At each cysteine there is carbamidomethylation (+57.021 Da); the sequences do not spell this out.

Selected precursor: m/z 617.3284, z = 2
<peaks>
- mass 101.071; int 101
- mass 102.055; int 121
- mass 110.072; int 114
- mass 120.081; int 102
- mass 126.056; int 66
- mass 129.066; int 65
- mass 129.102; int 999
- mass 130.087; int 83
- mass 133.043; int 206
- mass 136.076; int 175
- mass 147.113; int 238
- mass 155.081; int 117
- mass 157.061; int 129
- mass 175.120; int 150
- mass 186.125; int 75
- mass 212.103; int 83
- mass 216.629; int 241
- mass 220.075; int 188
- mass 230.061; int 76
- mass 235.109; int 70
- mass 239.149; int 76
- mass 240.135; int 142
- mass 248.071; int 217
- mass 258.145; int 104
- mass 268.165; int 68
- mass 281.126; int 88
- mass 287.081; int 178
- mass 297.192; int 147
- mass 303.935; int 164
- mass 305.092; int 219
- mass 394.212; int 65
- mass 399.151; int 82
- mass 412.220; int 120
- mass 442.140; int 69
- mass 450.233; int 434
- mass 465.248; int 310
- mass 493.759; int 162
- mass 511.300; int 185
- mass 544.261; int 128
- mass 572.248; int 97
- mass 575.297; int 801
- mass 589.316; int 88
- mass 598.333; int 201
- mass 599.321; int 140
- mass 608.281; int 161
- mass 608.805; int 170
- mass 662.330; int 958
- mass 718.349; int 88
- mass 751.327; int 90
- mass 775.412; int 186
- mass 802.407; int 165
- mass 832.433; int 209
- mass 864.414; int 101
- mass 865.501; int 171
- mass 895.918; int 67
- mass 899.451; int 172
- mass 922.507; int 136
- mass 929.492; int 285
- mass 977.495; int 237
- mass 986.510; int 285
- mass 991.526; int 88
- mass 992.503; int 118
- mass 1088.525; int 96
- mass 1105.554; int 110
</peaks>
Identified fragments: y1 147.113, y6 751.327, y7 864.414, y8 977.495, y9 1105.554, y1-H2O 129.102, y1-NH3 130.087, y2-H2O 258.145, y9-NH3 1088.525, b2-H2O 239.149, b2-NH3 240.135, immonium Q 101.071, immonium E 102.055
Likeliest peptide: KQLLSQMEEK - 0.90
Precursor mass error: -1.0 ppm; Explained intensity: 22%; Bond coverage: 5 of 9; From protein: Golgin subfamily A member 4 (Golga4, Q91VW5); Protein's organism: Mus musculus; Precursor neutral mass: 1232.642 Da
Probable co-eluting peptide: CSGPGLSPGM[Oxidation]VR, 2+, precursor 617.29. Ions: y1 175.120, b2 248.071, b3 305.092, b6 572.248, y5 575.297, y6 662.330, y7 775.412, y8 832.433, y10 986.510

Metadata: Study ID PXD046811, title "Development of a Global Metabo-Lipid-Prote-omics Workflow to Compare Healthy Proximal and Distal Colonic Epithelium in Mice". The sample derives from Mus musculus. Sample conditions: genotype: wild type; health: healthy. Digestion was done with trypsin. Fragmentation was carried out by HCD, with Q Exactive HF-X as the instrument.